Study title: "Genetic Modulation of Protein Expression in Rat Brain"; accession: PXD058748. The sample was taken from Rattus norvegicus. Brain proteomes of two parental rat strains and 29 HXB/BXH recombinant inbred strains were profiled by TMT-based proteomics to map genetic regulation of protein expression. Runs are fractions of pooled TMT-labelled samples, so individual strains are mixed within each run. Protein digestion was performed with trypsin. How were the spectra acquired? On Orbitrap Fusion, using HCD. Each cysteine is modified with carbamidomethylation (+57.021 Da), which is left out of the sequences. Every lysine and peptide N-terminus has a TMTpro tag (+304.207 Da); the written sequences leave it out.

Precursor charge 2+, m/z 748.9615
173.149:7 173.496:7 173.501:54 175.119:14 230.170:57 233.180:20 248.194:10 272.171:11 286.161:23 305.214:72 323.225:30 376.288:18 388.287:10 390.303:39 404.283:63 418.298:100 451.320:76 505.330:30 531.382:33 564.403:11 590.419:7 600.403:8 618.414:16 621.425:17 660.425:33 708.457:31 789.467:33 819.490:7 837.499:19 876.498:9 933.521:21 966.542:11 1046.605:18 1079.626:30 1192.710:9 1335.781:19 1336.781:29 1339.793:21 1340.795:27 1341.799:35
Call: ILEESGLK
Certainty: 99%
Elemental formula: C55[13C]14H119N11[15N]4O20
Theoretical neutral mass: 1495.9107 Da
Mass error: -1.5 ppm
Observed mass: 1495.908 Da
Residues the ladder does not order: none
Peak identities: y1 +K = 451.320 | y2 +L = 564.403 | y3 +G = 621.425 | y4 +S = 708.457 | y5 +E = 837.499 | y6 +E = 966.542 | y7 +L = 1079.626 | b1 +I = 418.298 | b2 +L = 531.382 | b3 +E = 660.425 | b4 +E = 789.467 | b5 +S = 876.498 | b6 +G = 933.521 | b7 +L = 1046.605 | y5-H2O = 819.490 | a1 = 390.303 | cleaved tag = 305.214